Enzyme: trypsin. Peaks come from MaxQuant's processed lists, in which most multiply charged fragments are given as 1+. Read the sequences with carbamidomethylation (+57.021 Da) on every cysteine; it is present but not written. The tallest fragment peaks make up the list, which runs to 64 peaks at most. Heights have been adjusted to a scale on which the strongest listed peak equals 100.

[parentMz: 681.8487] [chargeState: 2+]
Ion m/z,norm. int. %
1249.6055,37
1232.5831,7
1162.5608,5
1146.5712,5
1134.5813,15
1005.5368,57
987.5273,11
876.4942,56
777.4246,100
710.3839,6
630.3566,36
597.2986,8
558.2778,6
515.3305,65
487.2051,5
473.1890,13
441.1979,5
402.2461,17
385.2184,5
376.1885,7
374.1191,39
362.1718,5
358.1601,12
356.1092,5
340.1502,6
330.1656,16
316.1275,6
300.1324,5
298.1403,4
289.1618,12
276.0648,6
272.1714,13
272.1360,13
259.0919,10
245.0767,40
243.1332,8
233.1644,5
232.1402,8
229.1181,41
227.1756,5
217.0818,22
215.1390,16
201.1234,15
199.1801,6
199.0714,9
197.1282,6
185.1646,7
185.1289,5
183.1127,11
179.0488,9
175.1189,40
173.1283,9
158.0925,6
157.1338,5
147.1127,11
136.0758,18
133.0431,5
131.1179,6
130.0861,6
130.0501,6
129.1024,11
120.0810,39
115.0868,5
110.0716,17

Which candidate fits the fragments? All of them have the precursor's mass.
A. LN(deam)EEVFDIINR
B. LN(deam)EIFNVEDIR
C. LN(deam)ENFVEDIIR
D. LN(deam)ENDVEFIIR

Candidate A: LN(deam)EEVFDIINR. Matched fragment ions of the b and y series: 13 for A, 6 for B, 6 for C and 6 for D.

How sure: high, 99%
Identified fragments: immonium F = 120.0810, y(1)-NH3 = 158.0925, y(1) = 175.1189, int. II-CO = 199.1801, a(2) = 201.1234, int. N(deam)E-CO = 217.0818, int. II = 227.1756, b(2) = 229.1181, int. N(deam)E = 245.0767, int. EE = 259.0919, y(2)-NH3 = 272.1360, y(2) = 289.1618, a(3) = 330.1656, b(3)-H2O = 340.1502, int. N(deam)EE-H2O = 356.1092, b(3) = 358.1601, int. VFD = 362.1718, int. N(deam)EE = 374.1191, int. EVF = 376.1885, y(3)-NH3 = 385.2184, y(3) = 402.2461, int. N(deam)EEV = 473.1890, b(4) = 487.2051, y(4) = 515.3305, y(5) = 630.3566, y(6) = 777.4246, y(7) = 876.4942, y(8)-H2O = 987.5273, y(8) = 1005.5368, y(9) = 1134.5813, y(10)-NH3 = 1232.5831, y(10) = 1249.6055